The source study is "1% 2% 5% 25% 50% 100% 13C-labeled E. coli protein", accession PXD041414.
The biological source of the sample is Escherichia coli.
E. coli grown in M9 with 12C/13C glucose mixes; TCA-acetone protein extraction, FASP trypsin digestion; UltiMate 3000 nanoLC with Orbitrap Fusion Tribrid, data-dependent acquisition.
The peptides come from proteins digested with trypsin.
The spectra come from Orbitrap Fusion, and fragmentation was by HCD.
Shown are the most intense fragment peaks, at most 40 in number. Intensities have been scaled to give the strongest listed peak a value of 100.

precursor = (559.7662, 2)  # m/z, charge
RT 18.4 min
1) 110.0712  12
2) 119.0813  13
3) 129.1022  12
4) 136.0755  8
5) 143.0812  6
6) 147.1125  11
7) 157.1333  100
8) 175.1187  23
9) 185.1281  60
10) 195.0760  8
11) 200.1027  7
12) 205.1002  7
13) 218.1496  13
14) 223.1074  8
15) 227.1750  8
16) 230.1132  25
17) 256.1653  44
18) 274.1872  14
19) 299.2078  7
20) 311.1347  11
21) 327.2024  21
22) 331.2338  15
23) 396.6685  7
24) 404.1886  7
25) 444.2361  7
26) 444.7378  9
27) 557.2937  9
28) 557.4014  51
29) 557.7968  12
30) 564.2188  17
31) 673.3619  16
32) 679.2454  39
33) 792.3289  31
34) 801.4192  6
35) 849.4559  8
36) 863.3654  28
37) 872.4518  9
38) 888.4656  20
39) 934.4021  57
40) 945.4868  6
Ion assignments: y1 = 175.1187 | y3 = 404.1886 | y4 = 564.2188 | y5 = 679.2454 | y6 = 792.3289 | y6^2 = 396.6685 | y7 = 863.3654 | y8 = 934.4021 | b2 = 185.1281 | b3 = 256.1653 | b4 = 327.2024 | a2 = 157.1333 | a4 = 299.2078 | int. AA = 143.0812
Proposed peptide: AIAALDC[+57.0215]NDR (confident, 99%)
Chemical formula: C44H75N15O17S
Monoisotopic mass: 1117.5186 Da
Stretches of unproven order: A1-I2, N8-D9